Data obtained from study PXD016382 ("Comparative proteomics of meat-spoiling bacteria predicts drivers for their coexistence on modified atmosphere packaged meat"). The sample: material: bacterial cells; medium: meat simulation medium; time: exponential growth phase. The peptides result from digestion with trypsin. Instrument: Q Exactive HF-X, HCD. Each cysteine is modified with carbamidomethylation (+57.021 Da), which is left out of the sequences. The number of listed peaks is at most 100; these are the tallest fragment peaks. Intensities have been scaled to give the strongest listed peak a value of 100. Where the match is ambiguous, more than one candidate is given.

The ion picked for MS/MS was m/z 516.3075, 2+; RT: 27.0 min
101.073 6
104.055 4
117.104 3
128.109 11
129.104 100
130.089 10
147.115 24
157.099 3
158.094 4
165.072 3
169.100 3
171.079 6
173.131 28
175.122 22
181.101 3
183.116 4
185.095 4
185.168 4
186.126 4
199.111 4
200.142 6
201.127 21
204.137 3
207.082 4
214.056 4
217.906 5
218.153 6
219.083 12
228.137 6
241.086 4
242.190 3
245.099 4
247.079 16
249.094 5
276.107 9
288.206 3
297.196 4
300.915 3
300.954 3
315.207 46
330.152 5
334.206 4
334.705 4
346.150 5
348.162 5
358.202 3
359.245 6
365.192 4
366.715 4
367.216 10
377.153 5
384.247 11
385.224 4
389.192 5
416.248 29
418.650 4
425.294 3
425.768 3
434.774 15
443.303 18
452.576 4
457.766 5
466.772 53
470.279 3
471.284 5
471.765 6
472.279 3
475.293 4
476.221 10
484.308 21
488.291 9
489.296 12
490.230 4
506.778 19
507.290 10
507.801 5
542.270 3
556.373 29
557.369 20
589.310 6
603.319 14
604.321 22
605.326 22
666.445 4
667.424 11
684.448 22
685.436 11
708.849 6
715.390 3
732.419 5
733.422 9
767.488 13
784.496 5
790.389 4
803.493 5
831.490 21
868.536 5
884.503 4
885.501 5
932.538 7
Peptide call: VTM(+15.99)QIKPAK
Confidence: 99%
Molecular formula: C45H82N12O13S; Theoretical neutral mass: 1030.5845 Da; Intensity explained: 54%; Cleavages seen: 8 of 8; From protein: Polyribonucleotide nucleotidyltransferase (pnp, A0A1D2KHP7); Observed mass: 1030.600 Da
Peak identities:
y1-H2O: 129.104
y8^2: 466.772
y3: 315.207
y7^2: 416.248
a2: 173.131
y1: 147.115
y6: 684.448
precursor-CH4SO^2: 484.308
y7: 831.490
b2: 201.127
y4: 443.303
y8-CH4SO^2: 434.774
y7-CH4SO: 767.488
y7-CH4SO^2: 384.247
y6-NH3: 667.424
y1-NH3: 130.089
b4: 476.221
y8: 932.538
b5: 589.310
y2: 218.153
Q immonium: 101.073
y2-H2O: 200.142
M(+15.99)QI internal: 389.192
y8-CH4SO: 868.536
y8-H2O^2: 457.766
b8: 885.501
TM(+15.99)Q internal: 377.153
b3: 348.162
b3-H2O: 330.152
M immonium: 104.055
y3-H2O: 297.196
b2-H2O: 183.116
y4-H2O: 425.294